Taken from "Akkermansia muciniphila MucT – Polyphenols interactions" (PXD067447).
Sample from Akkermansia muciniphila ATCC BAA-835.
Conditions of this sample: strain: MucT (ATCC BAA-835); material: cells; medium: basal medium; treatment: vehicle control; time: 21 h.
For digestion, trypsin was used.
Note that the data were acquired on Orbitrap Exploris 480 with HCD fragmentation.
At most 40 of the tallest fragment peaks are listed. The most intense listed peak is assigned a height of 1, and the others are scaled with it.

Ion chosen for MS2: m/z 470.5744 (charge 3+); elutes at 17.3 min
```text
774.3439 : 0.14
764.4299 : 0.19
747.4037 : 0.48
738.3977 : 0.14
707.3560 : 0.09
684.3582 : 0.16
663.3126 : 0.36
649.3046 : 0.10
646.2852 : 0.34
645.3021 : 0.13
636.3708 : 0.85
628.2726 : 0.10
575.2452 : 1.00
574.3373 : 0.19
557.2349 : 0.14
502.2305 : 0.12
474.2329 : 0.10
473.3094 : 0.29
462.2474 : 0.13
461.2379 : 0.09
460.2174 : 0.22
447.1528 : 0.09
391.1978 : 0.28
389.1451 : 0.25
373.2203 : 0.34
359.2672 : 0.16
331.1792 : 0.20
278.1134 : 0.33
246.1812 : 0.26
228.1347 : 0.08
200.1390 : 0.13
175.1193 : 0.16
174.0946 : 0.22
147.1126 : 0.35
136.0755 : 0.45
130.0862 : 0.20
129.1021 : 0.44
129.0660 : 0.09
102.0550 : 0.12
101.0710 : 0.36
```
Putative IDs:
1) KAMEDAQYNLVK [near certain, 99%]
Modified residues: none
Molecular formula: C61H100N16O20S
Calculated mass: 1408.7021 Da
Bond coverage: 10 of 11
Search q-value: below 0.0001
Source protein: Tetratricopeptide TPR_2 repeat protein (Amuc_0544, B2UP12)
Residues: 904-915
Species: Akkermansia muciniphila
Measured neutral mass: 1408.701 Da
Interpreted peaks: y1 147.1126; y2 246.1812; y3 359.2672; y4 473.3094; y5 636.3708; y6 764.4299; b2 200.1390; b3 331.1792; b4 460.2174; b5 575.2452; b6 646.2852; b7 774.3439; y1-H2O 129.1021; y1-NH3 130.0862; y6-NH3 747.4037; b5-H2O 557.2349; b6-H2O 628.2726; internal-NL 228.1347; internal-YN 278.1134; internal-YNL 391.1978; internal-AMED 447.1528; imm(Q) 101.0710; imm(E) 102.0550; imm(Y) 136.0755